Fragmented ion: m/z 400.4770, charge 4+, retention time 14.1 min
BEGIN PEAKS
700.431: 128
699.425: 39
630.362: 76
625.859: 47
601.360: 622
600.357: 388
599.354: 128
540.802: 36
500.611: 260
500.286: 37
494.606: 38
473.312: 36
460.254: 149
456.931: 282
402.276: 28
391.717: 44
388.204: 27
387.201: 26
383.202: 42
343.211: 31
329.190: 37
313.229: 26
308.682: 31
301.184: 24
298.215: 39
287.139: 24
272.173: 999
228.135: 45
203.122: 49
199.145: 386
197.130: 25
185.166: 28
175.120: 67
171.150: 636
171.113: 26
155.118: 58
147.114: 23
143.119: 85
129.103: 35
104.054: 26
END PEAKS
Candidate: VMTGLIRPDRGEVR
Confidence: fairly high, 90%
Formula: C67H119N23O20S | Explained intensity: 18% | Cleavages seen: 5 of 13 | Protein: ABC transporter (DEACI_0901, A0A8S0W6Y9) | Location: 51-64 | Organism: Acididesulfobacillus acetoxydans | Stretches of unproven order: T3-D9, G11-V13
What each peak is: Imm-M at 104.05 | y1 at 175.12 | a2 at 203.12 | y5(2+) at 308.68 | y12(3+) at 456.93 | y4 at 460.25 | y13(3+) at 500.61 | y9-17(2+) at 540.80 | y11-17(2+) at 625.86
Probable second peptide in the scan: VVVLDPR (2+), giving b2 at 199.15 | y2 at 272.17 | b3 at 298.22 | y3 at 387.20 | y4 at 500.29 | y5 at 599.35

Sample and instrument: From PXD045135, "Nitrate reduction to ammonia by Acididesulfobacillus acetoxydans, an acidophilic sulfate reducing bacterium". The sample under study is from Acididesulfobacillus acetoxydans. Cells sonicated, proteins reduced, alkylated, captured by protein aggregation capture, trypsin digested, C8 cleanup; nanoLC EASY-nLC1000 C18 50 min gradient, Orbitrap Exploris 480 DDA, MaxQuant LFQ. The sample: strain: DSM 29876; material: cells; medium: anoxic basal medium with glycerol and yeast extract; time: mid-exponential phase; treatment: nitrate as electron acceptor (20 mM nitrate). Digestion: trypsin. Instrument: Orbitrap Exploris 480 (fragmentation by HCD).